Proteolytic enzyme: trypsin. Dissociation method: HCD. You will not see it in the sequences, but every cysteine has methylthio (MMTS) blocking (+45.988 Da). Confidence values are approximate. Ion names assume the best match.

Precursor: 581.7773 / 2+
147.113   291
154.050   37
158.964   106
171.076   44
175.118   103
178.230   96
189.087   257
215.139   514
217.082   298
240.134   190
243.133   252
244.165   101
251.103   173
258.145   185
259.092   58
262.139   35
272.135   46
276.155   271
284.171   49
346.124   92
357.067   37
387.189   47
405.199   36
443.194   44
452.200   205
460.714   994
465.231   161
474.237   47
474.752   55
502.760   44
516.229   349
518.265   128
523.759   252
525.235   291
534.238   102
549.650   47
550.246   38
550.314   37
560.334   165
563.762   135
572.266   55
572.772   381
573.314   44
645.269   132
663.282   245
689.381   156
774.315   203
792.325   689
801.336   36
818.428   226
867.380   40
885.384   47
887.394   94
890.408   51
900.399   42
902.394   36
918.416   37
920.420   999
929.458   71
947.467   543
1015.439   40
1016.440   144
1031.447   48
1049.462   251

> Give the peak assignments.
ion	m/z
y_1	147.113
y_2	276.155
y_3	405.199
y_4	534.238
y_5	663.282
y_6	792.325
y_7	920.420
y_7(2+)	460.714
y_8	1049.462
y_8(2+)	525.235
b_2	243.133
b_7	887.394
b_8	1016.440
y_2-H2O	258.145
y_3-H2O	387.189
y_4-H2O	516.229
y_5-H2O	645.269
y_6-H2O	774.315
y_7-NH3(2+)	452.200
y_8-H2O	1031.447
a_2	215.139
parent-H2O(2+)	572.772
internal EE	259.092

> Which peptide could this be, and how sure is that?
LEKEEEEEK, probability 0.99